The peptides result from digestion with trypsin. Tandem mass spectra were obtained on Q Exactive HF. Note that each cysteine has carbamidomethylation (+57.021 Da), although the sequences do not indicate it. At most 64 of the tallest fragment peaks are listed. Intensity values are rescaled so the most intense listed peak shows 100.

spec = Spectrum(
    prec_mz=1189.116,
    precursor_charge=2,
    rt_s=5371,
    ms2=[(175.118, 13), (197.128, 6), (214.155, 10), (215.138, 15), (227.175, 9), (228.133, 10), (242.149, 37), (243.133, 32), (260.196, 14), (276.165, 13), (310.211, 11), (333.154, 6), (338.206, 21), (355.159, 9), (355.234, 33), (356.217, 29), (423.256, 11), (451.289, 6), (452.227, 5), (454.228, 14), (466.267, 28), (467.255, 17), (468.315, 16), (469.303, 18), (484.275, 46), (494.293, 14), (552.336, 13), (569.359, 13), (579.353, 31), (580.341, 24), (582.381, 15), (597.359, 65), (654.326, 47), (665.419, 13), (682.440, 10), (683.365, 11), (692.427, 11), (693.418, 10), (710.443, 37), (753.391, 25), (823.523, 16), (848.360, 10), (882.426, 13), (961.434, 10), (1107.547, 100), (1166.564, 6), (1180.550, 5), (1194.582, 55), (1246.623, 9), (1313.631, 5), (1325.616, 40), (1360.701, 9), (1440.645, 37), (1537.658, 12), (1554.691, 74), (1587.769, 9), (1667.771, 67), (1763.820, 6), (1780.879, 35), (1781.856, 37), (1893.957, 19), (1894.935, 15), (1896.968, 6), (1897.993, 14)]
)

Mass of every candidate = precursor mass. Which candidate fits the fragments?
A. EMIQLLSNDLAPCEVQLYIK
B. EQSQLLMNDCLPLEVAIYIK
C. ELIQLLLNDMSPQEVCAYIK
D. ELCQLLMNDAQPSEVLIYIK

Selected: C, ELIQLLLNDMSPQEVCAYIK. Ion matches (b and y): 2 for A, 2 for B, 19 for C and 3 for D.

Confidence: 99%
Assigned peaks: 214.155 IQ-28 internal; 215.138 a2; 227.175 LI internal; 228.133 LN internal; 242.149 IQ internal; 243.133 b2; 260.196 y2; 338.206 b3-18; 355.159 PQE internal; 355.234 LIQ internal; 356.217 b3; 423.256 y3; 454.228 PQEV internal; 466.267 b4-18; 468.315 LIQL internal; 484.275 b4; 494.293 y4; 579.353 b5-18; 597.359 b5; 654.326 y5; 692.427 b6-18; 693.418 b6-17; 710.443 b6; 753.391 y6; 823.523 b7; 882.426 y7; 1107.547 y9; 1194.582 y10; 1325.616 y11; 1440.645 y12; 1537.658 y13-17; 1554.691 y13; 1667.771 y14; 1763.820 y15-17; 1893.957 y16